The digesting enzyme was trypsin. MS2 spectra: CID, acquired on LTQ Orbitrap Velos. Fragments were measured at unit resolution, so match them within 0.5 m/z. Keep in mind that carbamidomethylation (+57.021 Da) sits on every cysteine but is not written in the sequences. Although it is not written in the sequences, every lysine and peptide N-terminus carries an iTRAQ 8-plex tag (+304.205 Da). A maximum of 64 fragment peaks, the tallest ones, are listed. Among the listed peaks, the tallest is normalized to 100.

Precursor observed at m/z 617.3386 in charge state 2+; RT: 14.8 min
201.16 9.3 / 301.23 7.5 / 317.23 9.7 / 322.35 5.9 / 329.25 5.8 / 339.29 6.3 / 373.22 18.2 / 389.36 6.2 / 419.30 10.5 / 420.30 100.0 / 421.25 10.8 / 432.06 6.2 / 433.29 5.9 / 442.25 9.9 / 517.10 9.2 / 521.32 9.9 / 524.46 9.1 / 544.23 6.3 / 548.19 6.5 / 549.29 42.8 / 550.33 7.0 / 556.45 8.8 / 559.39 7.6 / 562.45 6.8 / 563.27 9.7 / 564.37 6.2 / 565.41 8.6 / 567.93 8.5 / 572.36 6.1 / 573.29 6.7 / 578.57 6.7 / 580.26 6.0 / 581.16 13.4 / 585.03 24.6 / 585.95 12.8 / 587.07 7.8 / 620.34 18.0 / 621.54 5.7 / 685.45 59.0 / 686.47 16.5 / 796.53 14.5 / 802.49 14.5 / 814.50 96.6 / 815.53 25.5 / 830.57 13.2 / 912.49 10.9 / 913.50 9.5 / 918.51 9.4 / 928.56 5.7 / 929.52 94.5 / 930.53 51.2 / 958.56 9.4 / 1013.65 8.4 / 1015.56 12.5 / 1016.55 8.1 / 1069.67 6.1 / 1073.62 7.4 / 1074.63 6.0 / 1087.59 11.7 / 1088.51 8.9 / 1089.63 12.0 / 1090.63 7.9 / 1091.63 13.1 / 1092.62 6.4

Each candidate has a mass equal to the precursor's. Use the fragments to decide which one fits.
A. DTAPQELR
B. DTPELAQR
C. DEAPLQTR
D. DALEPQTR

DEAPLQTR, choice C. Ion matches (b and y): 3 for A, 3 for B, 8 for C and 4 for D.

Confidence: 98%
Peak labels: 685.45 is y6 | 814.50 is y7 | 420.30 is b1 | 549.29 is b2 | 620.34 is b3 | 830.57 is b5 | 958.56 is b6 | 521.32 is a2 | 802.49 is a5 | 421.25 is b1 M+1 | 550.33 is b2 M+1 | 686.47 is y6 M+1 | 815.53 is y7 M+1